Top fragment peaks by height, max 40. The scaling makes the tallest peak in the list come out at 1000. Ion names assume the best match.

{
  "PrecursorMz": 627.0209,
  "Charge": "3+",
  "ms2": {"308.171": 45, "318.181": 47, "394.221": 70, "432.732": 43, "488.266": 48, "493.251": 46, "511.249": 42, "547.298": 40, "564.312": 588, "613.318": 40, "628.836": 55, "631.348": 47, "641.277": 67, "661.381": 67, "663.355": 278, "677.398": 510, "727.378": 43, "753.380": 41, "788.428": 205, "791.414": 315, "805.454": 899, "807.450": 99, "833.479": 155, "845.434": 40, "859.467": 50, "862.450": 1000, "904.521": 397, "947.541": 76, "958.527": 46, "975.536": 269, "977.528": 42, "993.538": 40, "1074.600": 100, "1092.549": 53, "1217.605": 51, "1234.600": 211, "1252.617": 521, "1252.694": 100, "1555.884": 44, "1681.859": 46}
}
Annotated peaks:
- 564.31: y4
- 677.40: y5
- 805.45: y6
- 904.52: y7
- 493.25: b5
- 663.36: b7
- 791.41: b8
- 862.45: b9
- 975.54: b10
- 488.27: b10++
- 1074.60: b11
- 788.43: y6-NH3
- 394.22: y6-H2O++
- 947.54: a10
- 308.17: internal VHA
Top candidate: AGQVHAVQALVQLFLER (0.99)
PTMs: none; Monoisotopic mass: 1878.0476 Da; Mass error: -3.6 ppm; Share of listed intensity explained: 70%; Backbone bonds with an ion: 8 of 16; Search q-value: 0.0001; Source protein: Wings apart-like protein homolog (Wapl, Q65Z40); Specificity: one end was not made by the enzyme

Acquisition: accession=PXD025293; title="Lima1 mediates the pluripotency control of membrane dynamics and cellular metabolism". organism=Mus musculus. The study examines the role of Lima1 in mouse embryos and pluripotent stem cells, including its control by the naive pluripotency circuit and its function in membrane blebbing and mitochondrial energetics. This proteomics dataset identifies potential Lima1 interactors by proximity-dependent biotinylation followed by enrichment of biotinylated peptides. The sample: treatment: proximity-dependent biotinylation of Lima1 interactors; extract: anti-biotin antibody enrichment of biotinylated peptides. Proteins were subjected to digestion with trypsin. Note that the instrument was timsTOF Pro. These are deconvoluted peaks, so an ion of higher charge, the precursor included, can appear at its 1+ m/z.